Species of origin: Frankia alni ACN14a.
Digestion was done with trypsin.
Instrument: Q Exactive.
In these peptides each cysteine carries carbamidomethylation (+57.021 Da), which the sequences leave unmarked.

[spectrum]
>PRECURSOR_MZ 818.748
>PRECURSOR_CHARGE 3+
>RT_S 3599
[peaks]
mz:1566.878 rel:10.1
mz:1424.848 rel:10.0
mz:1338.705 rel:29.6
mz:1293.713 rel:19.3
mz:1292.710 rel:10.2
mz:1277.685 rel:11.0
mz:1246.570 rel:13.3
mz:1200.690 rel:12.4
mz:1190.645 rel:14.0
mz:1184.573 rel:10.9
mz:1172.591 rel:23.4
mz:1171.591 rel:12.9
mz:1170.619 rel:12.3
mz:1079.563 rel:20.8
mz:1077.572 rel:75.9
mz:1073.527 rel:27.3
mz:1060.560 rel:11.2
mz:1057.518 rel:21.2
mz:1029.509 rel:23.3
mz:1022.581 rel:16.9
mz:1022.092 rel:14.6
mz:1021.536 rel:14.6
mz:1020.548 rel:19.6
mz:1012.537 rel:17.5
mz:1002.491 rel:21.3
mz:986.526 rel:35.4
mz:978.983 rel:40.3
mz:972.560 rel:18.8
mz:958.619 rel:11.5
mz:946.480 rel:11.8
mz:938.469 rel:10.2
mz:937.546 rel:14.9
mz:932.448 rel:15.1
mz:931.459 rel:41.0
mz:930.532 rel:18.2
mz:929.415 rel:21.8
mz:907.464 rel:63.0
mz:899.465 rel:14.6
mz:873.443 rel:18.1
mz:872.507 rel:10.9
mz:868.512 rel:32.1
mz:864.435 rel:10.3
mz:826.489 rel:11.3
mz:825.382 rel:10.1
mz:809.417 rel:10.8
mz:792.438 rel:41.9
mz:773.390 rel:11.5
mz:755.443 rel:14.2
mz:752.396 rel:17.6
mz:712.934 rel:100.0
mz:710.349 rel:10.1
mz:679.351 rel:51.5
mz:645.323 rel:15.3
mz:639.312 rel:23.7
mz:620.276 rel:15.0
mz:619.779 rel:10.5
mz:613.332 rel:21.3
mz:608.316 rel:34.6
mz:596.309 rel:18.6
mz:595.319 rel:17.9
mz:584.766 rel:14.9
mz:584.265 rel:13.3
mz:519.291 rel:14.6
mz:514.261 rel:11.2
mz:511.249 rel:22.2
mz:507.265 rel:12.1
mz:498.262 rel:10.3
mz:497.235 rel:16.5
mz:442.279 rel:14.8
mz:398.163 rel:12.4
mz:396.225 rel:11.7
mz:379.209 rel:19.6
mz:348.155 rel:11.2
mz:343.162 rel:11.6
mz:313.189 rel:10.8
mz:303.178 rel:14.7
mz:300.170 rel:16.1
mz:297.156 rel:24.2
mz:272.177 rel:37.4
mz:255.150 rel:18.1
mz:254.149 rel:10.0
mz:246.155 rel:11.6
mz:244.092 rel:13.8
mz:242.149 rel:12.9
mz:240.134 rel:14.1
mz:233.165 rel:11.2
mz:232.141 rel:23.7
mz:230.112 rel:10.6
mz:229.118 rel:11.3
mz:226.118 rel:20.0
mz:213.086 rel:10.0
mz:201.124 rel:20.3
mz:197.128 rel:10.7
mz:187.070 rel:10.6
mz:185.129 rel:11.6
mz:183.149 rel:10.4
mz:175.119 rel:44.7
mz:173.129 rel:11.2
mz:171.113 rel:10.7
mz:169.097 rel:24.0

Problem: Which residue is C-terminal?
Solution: Arginine, written R.

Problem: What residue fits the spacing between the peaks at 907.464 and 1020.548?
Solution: Peak-to-peak difference 113.084; matches leucine or isoleucine (L/I), residue mass 113.084.

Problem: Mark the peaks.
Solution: y1 (175.119), b2-NH3 (213.086), b2 (230.112), y2 (232.141), y3 (379.209), b4-NH3 (398.163), b5-NH3 (497.235), y4 (507.265), b5 (514.261), b6-H2O (595.319), b6-NH3 (596.309), y5 (608.316), b6 (613.332), y6 (679.351), y7 (792.438), y8 (907.464), y9 (1020.548), y10 (1077.572), y11 (1190.645), b12-H2O (1246.570), y12 (1277.685)

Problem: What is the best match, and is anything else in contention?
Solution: QTGQVVSNDFTSLGIDLATQFGR
How sure: high

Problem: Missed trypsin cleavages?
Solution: None were missed.

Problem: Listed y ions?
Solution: y1, y2, y3, y4, y5, y6, y7, y8, y9, y10, y11 and y12.